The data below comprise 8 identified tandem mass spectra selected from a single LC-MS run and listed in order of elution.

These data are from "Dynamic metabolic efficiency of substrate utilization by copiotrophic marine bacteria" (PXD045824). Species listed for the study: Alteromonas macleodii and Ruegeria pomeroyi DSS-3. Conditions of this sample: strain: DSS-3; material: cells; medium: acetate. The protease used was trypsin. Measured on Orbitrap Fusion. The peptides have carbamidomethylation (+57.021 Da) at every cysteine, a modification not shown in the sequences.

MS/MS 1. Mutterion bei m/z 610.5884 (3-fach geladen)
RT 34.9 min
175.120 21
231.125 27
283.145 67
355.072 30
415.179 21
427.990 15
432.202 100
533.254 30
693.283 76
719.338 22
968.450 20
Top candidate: FYKHESCGQCTPCR
Certainty: 0.90
Other candidates: -
Precursor error: -0.5 ppm
Share of listed intensity explained: 73%
Bond coverage: 4 of 13
Source protein: NADH-quinone oxidoreductase subunit F (nuoF, Q5LPS2)
Marked peaks:
  175.120 y(1)
  283.145 a(2)
  415.179 y(3)-NH3
  432.202 y(3)
  533.254 y(4)
  693.283 y(5)

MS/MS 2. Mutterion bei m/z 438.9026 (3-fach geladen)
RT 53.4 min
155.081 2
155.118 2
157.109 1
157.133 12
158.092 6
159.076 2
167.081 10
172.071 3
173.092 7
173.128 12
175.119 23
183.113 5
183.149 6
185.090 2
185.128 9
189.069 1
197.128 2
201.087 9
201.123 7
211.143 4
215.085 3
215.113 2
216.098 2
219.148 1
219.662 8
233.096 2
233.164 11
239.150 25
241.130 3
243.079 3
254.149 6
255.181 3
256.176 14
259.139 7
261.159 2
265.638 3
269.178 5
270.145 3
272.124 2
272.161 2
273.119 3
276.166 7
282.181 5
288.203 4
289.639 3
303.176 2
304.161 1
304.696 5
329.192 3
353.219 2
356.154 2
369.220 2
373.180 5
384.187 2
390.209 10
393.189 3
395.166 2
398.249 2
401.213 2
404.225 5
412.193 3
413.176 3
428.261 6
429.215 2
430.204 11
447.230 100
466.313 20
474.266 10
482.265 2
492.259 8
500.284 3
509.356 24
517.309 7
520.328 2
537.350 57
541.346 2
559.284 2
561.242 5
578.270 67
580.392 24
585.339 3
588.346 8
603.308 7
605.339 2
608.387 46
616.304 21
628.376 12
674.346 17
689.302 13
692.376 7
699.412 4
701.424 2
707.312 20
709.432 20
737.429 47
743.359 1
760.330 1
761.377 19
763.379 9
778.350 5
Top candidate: VRPLAAEMGNTR
Certainty: 0.99
Other candidates: -
Precursor error: -1.1 ppm
Share of listed intensity explained: 69%
Bond coverage: 9 of 11
Source protein: Precorrin-8X methylmutase (cobH, Q5LPI3)
Marked peaks:
  157.109 y(1)-H2O
  157.133 LA-CO internal
  158.092 y(1)-NH3
  172.071 GN internal
  173.092 AE-CO internal
  175.119 y(1)
  183.149 PL-CO internal
  185.128 LA internal
  189.069 MG internal
  201.087 AE internal
  211.143 PL internal
  215.113 y(4)-H2O 2+
  216.098 NT internal
  239.150 b(2)-NH3
  256.176 b(2)
  259.139 y(2)-NH3
  269.178 b(5) 2+
  272.124 AAE internal
  273.119 GNT internal
  276.166 y(2)
  282.181 PLA internal
  289.639 y(5) 2+
  304.696 b(6) 2+
  353.219 PLAA internal
  369.220 b(7) 2+
  373.180 y(3)-NH3
  390.209 y(3)
  430.204 y(4)-NH3
  447.230 y(4)
  466.313 b(4)
  509.356 a(5)
  520.328 b(5)-NH3
  537.350 b(5)
  561.242 y(5)-NH3
  578.270 y(5)
  580.392 a(6)
  608.387 b(6)
  689.302 y(6)-H2O
  707.312 y(6)
  709.432 a(7)
  737.429 b(7)
  778.350 y(7)
Probably co-isolated: LSAEGLER, 2+, precursor 437.74. Ions: b(2) 201.123, b(3) 272.161, y(2) 304.161, y(4) 474.266, y(5) 603.308, y(6) 674.346, y(7) 761.377

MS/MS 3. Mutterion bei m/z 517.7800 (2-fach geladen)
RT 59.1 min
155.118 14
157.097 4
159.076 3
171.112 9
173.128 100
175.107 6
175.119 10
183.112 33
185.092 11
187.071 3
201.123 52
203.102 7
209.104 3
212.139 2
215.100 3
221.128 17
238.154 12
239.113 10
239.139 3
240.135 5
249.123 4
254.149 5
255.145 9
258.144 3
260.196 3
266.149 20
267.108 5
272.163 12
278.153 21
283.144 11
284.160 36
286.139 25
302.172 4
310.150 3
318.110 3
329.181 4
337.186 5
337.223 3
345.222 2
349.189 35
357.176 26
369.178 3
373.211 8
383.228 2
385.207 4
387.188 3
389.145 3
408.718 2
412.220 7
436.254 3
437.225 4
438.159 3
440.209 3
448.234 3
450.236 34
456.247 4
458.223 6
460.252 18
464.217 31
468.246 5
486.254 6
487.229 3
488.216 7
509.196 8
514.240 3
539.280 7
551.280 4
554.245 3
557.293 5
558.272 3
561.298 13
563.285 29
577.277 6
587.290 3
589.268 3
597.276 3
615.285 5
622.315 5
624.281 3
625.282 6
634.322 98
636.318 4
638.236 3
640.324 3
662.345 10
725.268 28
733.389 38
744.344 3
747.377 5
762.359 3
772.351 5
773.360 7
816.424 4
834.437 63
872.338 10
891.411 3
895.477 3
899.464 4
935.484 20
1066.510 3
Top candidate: VTTVAVDAMK
Certainty: 0.99
Other candidates: -
Precursor error: -2.3 ppm
Share of listed intensity explained: 59%
Bond coverage: 8 of 9
Source protein: Thioesterase family protein (SPO0440, Q5LWA2)
Marked peaks:
  159.076 DA-CO internal
  171.112 VA internal
  173.128 a(2)
  175.107 TT-CO internal
  183.112 b(2)-H2O
  185.092 TT-H2O internal
  187.071 DA internal
  201.123 b(2)
  203.102 TT internal
  215.100 VD internal
  278.153 y(2)
  284.160 b(3)-H2O
  286.139 AVD internal
  302.172 b(3)
  318.110 DAM internal
  349.189 y(3)
  357.176 AVDA internal
  383.228 b(4)-H2O
  385.207 VAVD internal
  408.718 y(8)-H2O 2+
  464.217 y(4)
  468.246 y(9) 2+
  563.285 y(5)
  634.322 y(6)
  733.389 y(7)
  816.424 y(8)-H2O
  834.437 y(8)
  935.484 y(9)
Probably co-isolated: TFTHAGFETTSTPR, 3+, precursor 518.25. Ions: y(1) 175.119, b(2) 249.123, y(4) 460.252, b(4) 487.229, y(5) 561.298, b(6) 615.285, y(6) 662.345, b(7) 762.359, y(10) 1066.510

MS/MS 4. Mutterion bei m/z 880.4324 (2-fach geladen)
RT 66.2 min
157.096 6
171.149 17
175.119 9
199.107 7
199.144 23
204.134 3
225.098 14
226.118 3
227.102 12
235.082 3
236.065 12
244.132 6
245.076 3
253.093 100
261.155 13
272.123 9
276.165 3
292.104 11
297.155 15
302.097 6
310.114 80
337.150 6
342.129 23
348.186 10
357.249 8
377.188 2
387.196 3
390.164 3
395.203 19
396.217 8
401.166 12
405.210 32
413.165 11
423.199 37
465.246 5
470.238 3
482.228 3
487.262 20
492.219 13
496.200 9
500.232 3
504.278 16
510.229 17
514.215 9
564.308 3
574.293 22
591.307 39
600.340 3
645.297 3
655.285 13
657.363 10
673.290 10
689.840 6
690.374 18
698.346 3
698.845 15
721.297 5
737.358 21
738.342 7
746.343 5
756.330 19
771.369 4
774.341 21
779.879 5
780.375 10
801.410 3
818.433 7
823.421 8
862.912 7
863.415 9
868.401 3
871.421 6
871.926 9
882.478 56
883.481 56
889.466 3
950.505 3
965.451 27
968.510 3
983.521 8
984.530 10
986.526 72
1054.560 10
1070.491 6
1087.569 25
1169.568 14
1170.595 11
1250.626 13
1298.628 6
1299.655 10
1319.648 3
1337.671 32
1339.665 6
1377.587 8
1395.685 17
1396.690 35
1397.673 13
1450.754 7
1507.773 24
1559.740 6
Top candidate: DHGLSYTPAQVSVGSGGK
Certainty: 0.99
Other candidates: -
Precursor error: -1.9 ppm
Share of listed intensity explained: 54%
Bond coverage: 15 of 17
Source protein: Aminotransferase (aspC-2, Q5LTZ6)
Marked peaks:
  157.096 VG internal
  199.107 TP internal
  204.134 y(2)
  225.098 a(2)
  235.082 b(2)-H2O
  244.132 y(3)-NH3
  253.093 b(2)
  261.155 y(3)
  292.104 b(3)-H2O
  297.155 PAQ internal
  310.114 b(3)
  348.186 y(4)
  387.196 y(5)-H2O
  395.203 a(4)
  405.210 y(5)
  423.199 b(4)
  492.219 b(5)-H2O
  504.278 y(6)
  510.229 b(5)
  591.307 y(7)
  645.297 a(6)
  655.285 b(6)-H2O
  673.290 b(6)
  690.374 y(8)
  746.343 a(7)
  756.330 b(7)-H2O
  774.341 b(7)
  801.410 y(9)-NH3
  818.433 y(9)
  871.421 prec-H2O 2+
  871.926 prec-NH3 2+
  889.466 y(10)
  968.510 y(11)-H2O
  986.526 y(11)
  1070.491 b(10)
  1087.569 y(12)
  1169.568 b(11)
  1250.626 y(13)
  1319.648 y(14)-H2O
  1337.671 y(14)
  1450.754 y(15)
  1507.773 y(16)
Probably co-isolated: VVYPEDATPQGPVQTR, 2+, precursor 878.94. Ions: y(1) 175.119, b(2) 199.144, y(2) 276.165, y(6) 657.363, y(8) 882.478, y(9) 983.521, y(10) 1054.560, y(12) 1298.628, y(13) 1395.685

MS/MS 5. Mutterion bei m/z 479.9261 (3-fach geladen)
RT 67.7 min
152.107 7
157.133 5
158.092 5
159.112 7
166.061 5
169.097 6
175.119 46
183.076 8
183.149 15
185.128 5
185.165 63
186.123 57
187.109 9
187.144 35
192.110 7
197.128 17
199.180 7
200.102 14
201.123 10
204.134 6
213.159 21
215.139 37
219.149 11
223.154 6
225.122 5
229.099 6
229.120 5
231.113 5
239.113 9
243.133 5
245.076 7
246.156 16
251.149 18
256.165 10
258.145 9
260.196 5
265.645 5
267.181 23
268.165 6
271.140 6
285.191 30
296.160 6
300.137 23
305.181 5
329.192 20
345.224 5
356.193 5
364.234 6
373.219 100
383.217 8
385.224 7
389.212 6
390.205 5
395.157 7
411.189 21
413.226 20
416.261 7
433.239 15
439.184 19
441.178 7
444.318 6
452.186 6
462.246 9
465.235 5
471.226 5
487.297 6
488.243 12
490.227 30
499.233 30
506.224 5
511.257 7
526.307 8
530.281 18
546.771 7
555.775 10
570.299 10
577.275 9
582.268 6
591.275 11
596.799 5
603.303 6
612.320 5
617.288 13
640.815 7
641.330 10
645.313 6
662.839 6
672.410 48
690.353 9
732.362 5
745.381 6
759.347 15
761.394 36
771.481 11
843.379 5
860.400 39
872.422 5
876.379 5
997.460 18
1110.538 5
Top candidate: LTILHTNDFHAR
Certainty: 0.99
Other candidates: -
Precursor error: +2.8 ppm
Share of listed intensity explained: 28%
Bond coverage: 11 of 11
Source protein: Ser/Thr protein phosphatase/nucleotidase, putative (SPO2904, Q5LPE4)
Marked peaks:
  158.092 y(1)-NH3
  175.119 y(1)
  187.144 a(2)
  192.110 y(3) 2+
  197.128 b(2)-H2O
  215.139 b(2)
  246.156 y(2)
  265.645 y(4) 2+
  364.234 ILH internal
  383.217 y(3)
  490.227 y(8)-H2O 2+
  499.233 y(8) 2+
  530.281 y(4)
  546.771 y(9)-H2O 2+
  555.775 y(9) 2+
  612.320 y(10) 2+
  645.313 y(5)
  662.839 y(11) 2+
  759.347 y(6)
  843.379 y(7)-NH3
  860.400 y(7)
  997.460 y(8)
  1110.538 y(9)

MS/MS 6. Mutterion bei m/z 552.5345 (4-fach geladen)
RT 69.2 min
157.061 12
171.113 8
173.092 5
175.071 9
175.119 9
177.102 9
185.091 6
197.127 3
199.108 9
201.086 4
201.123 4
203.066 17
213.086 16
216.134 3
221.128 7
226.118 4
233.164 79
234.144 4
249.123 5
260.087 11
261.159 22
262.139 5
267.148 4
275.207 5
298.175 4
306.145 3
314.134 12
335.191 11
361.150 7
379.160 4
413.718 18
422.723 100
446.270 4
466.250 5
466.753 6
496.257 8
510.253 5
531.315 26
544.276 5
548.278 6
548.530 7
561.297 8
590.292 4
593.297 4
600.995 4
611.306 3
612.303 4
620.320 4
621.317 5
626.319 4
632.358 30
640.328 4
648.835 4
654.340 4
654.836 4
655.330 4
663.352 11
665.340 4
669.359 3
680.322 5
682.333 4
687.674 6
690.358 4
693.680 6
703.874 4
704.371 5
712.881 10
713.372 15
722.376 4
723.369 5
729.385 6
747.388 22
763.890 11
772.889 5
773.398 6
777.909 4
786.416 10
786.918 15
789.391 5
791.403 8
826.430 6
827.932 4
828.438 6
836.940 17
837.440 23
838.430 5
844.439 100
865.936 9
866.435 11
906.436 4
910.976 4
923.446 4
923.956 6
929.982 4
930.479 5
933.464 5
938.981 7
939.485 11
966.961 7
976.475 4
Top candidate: KSDGFTFVGTRPNRPDGLDK
Certainty: 0.90
Other candidates: -
Precursor error: -1.9 ppm
Share of listed intensity explained: 21%
Bond coverage: 9 of 19
Source protein: Xanthine dehydrogenase family protein, large subunit (SPOA0414, Q5LKG7)
Marked peaks:
  199.108 b(2)-NH3
  216.134 b(2)
  262.139 y(2)
  314.134 b(3)-NH3
  548.278 prec-NH3 4+
  548.530 prec-NH3 4+ M+1
  590.292 b(11)-NH3 2+
  626.319 y(17) 3+
  654.340 y(12)-H2O 2+
  654.836 y(12)-NH3 2+
  663.352 y(12) 2+
  687.674 b(19) 3+
  693.680 y(19) 3+
  703.874 y(13)-H2O 2+
  704.371 y(13)-NH3 2+
  712.881 y(13) 2+
  773.398 b(14)-H2O 2+
  777.909 y(14)-NH3 2+
  786.416 y(14) 2+
  786.918 y(14) 2+ M+1
  827.932 y(15)-H2O 2+
  828.438 y(15)-H2O 2+ M+1
  836.940 y(15) 2+
  837.440 y(15) 2+ M+1
  929.982 y(17)-H2O 2+
  930.479 y(17)-NH3 2+
  938.981 y(17) 2+
  939.485 y(17) 2+ M+1

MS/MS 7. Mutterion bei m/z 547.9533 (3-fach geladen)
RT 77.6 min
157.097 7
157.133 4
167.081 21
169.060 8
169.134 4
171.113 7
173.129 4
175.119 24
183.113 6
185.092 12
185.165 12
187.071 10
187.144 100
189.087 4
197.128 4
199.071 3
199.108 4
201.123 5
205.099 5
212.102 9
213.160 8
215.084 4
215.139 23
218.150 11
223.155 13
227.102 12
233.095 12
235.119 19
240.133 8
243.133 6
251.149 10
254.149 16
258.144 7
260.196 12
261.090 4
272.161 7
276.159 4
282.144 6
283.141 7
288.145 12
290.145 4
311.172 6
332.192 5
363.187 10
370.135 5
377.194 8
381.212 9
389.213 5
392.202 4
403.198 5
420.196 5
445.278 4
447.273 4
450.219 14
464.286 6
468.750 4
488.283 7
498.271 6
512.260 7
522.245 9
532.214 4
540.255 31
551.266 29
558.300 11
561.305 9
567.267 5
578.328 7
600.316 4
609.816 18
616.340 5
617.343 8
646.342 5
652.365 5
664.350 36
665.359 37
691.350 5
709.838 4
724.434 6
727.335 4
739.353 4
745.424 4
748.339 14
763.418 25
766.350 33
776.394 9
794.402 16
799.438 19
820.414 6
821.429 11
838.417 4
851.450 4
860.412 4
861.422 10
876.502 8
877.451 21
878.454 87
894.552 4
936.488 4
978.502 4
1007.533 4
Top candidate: HPAAYPEIVLTSSEK
Certainty: 0.99
Other candidates: -
Precursor error: -1.8 ppm
Share of listed intensity explained: 28%
Bond coverage: 9 of 14
Source protein: Probable GTP-binding protein EngB (engB, Q5LW13)
Marked peaks:
  235.119 b(2)
  240.133 PAA internal
  258.144 y(2)-H2O
  288.145 b(3)-H2O
  363.187 y(3)
  377.194 b(4)
  403.198 PAAY internal
  450.219 y(4)
  512.260 a(5)
  522.245 b(5)-H2O
  540.255 b(5)
  551.266 y(5)
  646.342 y(6)-H2O
  664.350 y(6)
  748.339 b(7)-H2O
  763.418 y(7)
  766.350 b(7)
  821.429 prec 2+
  861.422 b(8)-H2O
  876.502 y(8)
  978.502 b(9)

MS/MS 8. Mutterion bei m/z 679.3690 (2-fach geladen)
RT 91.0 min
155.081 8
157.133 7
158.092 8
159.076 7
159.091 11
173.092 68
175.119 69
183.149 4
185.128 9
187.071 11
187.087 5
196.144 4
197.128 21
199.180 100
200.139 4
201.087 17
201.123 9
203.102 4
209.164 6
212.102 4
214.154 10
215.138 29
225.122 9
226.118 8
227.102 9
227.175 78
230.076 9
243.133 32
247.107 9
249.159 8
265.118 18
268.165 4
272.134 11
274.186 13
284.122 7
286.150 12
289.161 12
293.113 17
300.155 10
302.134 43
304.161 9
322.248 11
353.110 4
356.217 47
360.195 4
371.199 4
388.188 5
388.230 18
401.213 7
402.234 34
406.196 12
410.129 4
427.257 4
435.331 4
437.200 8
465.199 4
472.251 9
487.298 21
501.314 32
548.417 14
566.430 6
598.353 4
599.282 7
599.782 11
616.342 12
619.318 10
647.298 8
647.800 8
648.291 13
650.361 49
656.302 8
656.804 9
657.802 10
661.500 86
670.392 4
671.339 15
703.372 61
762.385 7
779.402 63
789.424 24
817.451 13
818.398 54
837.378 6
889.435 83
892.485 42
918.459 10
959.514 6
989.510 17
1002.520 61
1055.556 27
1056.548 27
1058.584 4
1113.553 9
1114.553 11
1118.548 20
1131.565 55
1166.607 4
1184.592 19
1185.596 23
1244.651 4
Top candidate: LLELADSDNIVR
Certainty: 0.98
Other candidates: -
Precursor error: -1.1 ppm
Share of listed intensity explained: 38%
Bond coverage: 10 of 11
Source protein: Cyclic nucleotide-binding protein (SPO1615, Q5LSZ9)
Marked peaks:
  158.092 y(1)-NH3
  175.119 y(1)
  199.180 a(2)
  209.164 b(2)-H2O
  227.175 b(2)
  274.186 y(2)
  300.155 LAD internal
  356.217 b(3)
  427.257 LELA internal
  501.314 y(4)
  616.342 y(5)
  703.372 y(6)
  818.398 y(7)
  889.435 y(8)
  1002.520 y(9)
  1113.553 y(10)-H2O
  1114.553 y(10)-H2O M+1
  1131.565 y(10)
  1244.651 y(11)